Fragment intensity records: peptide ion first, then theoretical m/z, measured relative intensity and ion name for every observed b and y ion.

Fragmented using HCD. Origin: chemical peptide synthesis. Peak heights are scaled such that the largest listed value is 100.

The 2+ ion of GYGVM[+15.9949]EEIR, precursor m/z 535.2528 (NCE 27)
175.119 (10) = y1
221.092 (32) = b2
278.114 (33) = b3
288.203 (14) = y2
347.165 (28) = y5 2+
377.182 (9) = b4
396.700 (14) = y6 2+
417.246 (8) = y3
425.210 (32) = y7 2+
506.742 (17) = y8 2+
524.217 (3) = b5
546.288 (25) = y4
653.260 (1) = b6
693.324 (95) = y5
782.303 (1) = b7
792.392 (13) = y6
849.413 (100) = y7
895.387 (1) = b8

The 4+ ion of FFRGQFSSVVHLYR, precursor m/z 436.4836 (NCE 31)
175.119 (21) = y1
226.126 (2) = b3 2+
294.666 (65) = y4 2+
318.666 (4) = b5 2+
320.847 (1) = y8 3+
338.182 (23) = y2
344.200 (32) = y5 2+
369.870 (1) = y9 3+
392.200 (1) = b6 2+
393.735 (11) = y6 2+
435.716 (1) = b7 2+
437.251 (31) = y7 2+
451.266 (56) = y3
480.767 (30) = y8 2+
483.597 (17) = y12 3+
508.267 (4) = b4
532.620 (71) = y13 3+
554.301 (7) = y9 2+
578.301 (1) = b10 2+
588.325 (100) = y4
636.325 (32) = b5
646.830 (1) = b11 2+
646.841 (1) = y11 2+
687.394 (53) = y5
783.394 (4) = b6
786.462 (9) = y6
873.494 (10) = y7
957.458 (2) = b8
960.526 (4) = y8
1056.526 (1) = b9

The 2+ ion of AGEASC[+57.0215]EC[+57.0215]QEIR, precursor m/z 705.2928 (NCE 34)
129.066 (29) = b2
175.119 (29) = y1
258.108 (75) = b3
288.203 (29) = y2
329.146 (14) = b4
416.178 (5) = b5
417.246 (16) = y3
497.708 (10) = y7 2+
541.224 (5) = y8 2+
545.304 (17) = y4
576.742 (3) = y9 2+
669.774 (2) = y11 2+
705.335 (59) = y5
834.377 (50) = y6
865.281 (2) = b8
994.408 (62) = y7
1081.440 (100) = y8
1122.383 (1) = b10
1152.477 (41) = y9
1281.520 (4) = y10